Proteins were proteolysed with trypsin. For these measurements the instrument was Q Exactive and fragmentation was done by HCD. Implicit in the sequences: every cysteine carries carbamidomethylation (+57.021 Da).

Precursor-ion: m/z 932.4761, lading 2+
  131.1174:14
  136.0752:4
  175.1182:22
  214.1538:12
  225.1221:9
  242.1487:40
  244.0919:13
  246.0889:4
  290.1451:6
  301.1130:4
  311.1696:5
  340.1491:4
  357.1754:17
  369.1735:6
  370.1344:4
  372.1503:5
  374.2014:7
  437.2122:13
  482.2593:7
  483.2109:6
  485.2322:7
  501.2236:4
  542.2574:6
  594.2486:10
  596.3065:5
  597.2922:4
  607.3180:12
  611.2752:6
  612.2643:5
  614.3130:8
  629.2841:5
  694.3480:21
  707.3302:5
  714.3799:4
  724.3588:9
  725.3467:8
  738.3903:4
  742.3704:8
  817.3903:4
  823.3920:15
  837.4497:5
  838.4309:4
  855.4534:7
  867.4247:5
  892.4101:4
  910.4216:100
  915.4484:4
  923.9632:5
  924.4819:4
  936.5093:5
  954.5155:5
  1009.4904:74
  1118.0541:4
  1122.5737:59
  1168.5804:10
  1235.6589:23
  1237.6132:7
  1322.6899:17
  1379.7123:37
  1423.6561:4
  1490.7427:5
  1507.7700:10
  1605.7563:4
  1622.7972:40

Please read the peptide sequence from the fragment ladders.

The precursor is at m/z 932.4761, its charge is 2+, and its neutral mass is 1862.938 Da.

y ladder as read from the C-terminus, with water plus a proton (19.018) as the base:
y1 175.1182: +156.1004 = R
y2 290.1451: +115.0269 = D
y3 437.2122: +147.0671 = F
y5 607.3180: +170.1058 = a gap that fits A + V, or G + L/I (order open)
y6 694.3480: +87.0300 = S
y7 823.3920: +129.0440 = E
y8 910.4216: +87.0296 = S
y9 1009.4904: +99.0688 = V
y10 1122.5737: +113.0833 = L/I
y11 1235.6589: +113.0852 = L/I
y12 1322.6899: +87.0310 = S
y13 1379.7123: +57.0224 = G
y14 1507.7700: +128.0577 = Q
y15 1622.7972: +115.0272 = D
What remains between the final y ion and the whole peptide (MH+)? 241.15 = a gap that fits L/I + Q (order open)

b series, N-terminal end first, starting from the mass of a proton (1.007):
b2 242.1487: +241.1414 = a gap that fits L/I + Q (order open)
b3 357.1754: +115.0267 = D
b4 485.2322: +128.0568 = Q
b5 542.2574: +57.0252 = G
b6 629.2841: +87.0267 = S
b7 742.3704: +113.0863 = L/I
b8 855.4534: +113.0830 = L/I
b9 954.5155: +99.0621 = V

Putting the steps together: <241.1414>DQGSLLVSES<170.1058>FDR. This is not a full sequence. Read L as L or I.

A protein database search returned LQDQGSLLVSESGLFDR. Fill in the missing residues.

241.1414: LQ, 241.143 by calculation
170.1058: GL, 170.106 by calculation
Calculated mass 1862.937 Da; observed 1862.938 Da.

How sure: very high
Annotation:
mz,ion
175.1182,y1
290.1451,y2
437.2122,y3
607.3180,y5
694.3480,y6
823.3920,y7
910.4216,y8
1009.4904,y9
1122.5737,y10
1235.6589,y11
1322.6899,y12
1379.7123,y13
1507.7700,y14
1622.7972,y15
242.1487,b2
357.1754,b3
485.2322,b4
542.2574,b5
629.2841,b6
742.3704,b7
855.4534,b8
954.5155,b9
892.4101,y8-H2O
1490.7427,y14-NH3
1605.7563,y15-NH3
867.4247,y16-NH3^2
225.1221,b2-NH3
340.1491,b3-NH3
611.2752,b6-H2O
612.2643,b6-NH3
724.3588,b7-H2O
725.3467,b7-NH3
837.4497,b8-H2O
838.4309,b8-NH3
936.5093,b9-H2O
214.1538,a2
714.3799,a7
923.9632,precursor-NH3^2
244.0919,internal QD
301.1130,internal DQG
372.1503,internal QDQ